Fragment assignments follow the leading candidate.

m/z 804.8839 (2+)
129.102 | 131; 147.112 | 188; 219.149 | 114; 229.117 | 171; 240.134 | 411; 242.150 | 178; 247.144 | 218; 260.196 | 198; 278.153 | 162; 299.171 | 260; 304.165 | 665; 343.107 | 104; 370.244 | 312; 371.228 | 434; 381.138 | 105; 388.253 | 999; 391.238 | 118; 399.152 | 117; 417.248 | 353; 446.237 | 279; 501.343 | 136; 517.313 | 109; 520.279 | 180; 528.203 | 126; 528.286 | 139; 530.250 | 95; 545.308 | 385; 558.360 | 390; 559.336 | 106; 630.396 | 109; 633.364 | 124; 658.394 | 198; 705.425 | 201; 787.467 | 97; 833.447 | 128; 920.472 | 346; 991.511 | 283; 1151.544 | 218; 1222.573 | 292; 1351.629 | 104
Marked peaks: 240.134 = b3-H2O | 920.472 = y8 | 1222.573 = y11 | 991.511 = y9 | 1151.544 = y10 | 147.112 = y1 | 520.279 = y4 | 278.153 = y2 | 129.102 = y1-H2O | 833.447 = y7 | 633.364 = y5 | 391.238 = y3 | 1351.629 = y12
First choice: GTVEAC(+57.02)ASAEIEIMK
Confidence in the match: 0.99
Runners-up: none found
Molecular formula: C66H113N17O25S2 | Calculated mass: 1607.7535 Da | Matched intensity: 29% | Bonds covered: 11 of 14 | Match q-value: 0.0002 | Neutral mass: 1607.753 Da

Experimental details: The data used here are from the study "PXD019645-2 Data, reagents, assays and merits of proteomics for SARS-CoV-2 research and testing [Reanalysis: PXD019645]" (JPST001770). The proteins underwent trypsin digestion. Instrument: Orbitrap Fusion Lumos.